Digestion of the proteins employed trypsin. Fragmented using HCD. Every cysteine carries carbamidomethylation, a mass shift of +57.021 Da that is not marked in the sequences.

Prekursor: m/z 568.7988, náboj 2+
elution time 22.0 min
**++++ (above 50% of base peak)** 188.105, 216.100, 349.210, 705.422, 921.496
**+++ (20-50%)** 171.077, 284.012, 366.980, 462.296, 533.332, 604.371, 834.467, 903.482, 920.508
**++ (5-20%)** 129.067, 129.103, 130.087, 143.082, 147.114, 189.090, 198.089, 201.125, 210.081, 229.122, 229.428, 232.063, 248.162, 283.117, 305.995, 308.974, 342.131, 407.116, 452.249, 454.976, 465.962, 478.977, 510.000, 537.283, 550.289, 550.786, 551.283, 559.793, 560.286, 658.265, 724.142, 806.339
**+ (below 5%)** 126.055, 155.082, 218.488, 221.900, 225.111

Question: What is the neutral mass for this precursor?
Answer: By the relation M = (m/z − 1.00728) × 2, M is 1135.583 Da.

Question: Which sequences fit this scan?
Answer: NTSQ(deam)TAAITTK
Probability correct: 99%
Lower-ranked matches: none in contention

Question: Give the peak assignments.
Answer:
ion	m/z
y1	147.114
y2	248.162
y3	349.210
y4	462.296
y5	533.332
y6	604.371
y7	705.422
y8	834.467
y9	921.496
b2	216.100
y1-H2O	129.103
y1-NH3	130.087
y9-H2O	903.482
y9-H2O++	452.249
b2-H2O	198.089
a2	188.105
p-H2O++	559.793
p-NH3++	560.286
int. AA	143.082
int. TS-H2O	171.077
int. TS	189.090

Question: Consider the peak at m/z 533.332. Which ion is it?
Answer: At m/z 533.332: y5, corresponding to the last 5 residues (AITTK), charge 1+.

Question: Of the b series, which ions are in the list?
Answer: b2.